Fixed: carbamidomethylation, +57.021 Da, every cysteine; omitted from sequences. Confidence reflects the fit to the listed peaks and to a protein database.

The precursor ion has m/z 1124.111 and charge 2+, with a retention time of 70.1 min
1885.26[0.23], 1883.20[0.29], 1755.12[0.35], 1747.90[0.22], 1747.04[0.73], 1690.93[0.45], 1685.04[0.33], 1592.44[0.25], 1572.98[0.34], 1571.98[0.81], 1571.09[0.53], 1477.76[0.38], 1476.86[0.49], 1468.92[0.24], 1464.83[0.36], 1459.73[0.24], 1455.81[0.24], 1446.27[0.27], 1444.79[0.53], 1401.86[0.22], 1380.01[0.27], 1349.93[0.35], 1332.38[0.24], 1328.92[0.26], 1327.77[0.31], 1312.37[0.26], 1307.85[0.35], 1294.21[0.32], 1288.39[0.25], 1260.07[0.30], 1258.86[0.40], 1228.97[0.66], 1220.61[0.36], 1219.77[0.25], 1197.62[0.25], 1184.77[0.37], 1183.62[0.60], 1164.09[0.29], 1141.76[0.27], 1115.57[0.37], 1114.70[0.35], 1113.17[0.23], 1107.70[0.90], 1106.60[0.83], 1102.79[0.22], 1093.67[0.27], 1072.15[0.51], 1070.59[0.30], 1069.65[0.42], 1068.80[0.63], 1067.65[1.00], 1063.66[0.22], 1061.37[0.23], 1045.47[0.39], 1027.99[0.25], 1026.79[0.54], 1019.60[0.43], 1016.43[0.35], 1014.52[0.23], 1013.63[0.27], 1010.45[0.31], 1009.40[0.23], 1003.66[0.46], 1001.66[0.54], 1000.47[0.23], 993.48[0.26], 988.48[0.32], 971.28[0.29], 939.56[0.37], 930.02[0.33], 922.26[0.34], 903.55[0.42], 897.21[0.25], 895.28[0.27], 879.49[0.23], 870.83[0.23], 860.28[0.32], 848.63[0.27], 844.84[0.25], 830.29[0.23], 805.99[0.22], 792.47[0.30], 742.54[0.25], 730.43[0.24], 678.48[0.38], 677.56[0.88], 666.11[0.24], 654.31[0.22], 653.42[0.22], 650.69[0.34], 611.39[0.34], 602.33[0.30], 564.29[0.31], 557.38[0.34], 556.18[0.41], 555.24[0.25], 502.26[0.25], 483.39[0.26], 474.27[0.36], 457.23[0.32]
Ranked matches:
* LGAFLGPDKELSVQN(deam)LAQAFK (good, 95%)
Modifications: deamidation on N15; Share of listed intensity explained: 27%; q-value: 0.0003; Order not fixed by the main ion series: G2-A3, G6-D8, K9-E10, A19-K21
Explained peaks: [(502.26, "b_5"), (564.29, "y_5"), (666.11, "y_12-H2O++"), (677.56, "y_6"), (678.48, "y_6 iso1"), (792.47, "y_7"), (930.02, "y_17++"), (1001.66, "y_9-H2O"), (1003.66, "y_18++"), (1019.60, "y_9"), (1067.65, "y_20++"), (1106.60, "y_10"), (1115.57, "precursor-H2O++"), (1141.76, "b_11"), (1219.77, "y_11"), (1327.77, "b_13"), (1328.92, "b_13 iso1"), (1455.81, "b_14"), (1476.86, "y_13"), (1477.76, "y_13 iso1"), (1571.09, "b_15"), (1755.12, "b_17"), (1883.20, "b_18")]

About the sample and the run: The sample analysed here came from Cutibacterium granulosum DSM 20700. For digestion, trypsin was used. Instrument: Orbitrap Fusion Lumos (fragmentation by CID). Low-resolution MS/MS; allow 0.5 m/z on fragment masses.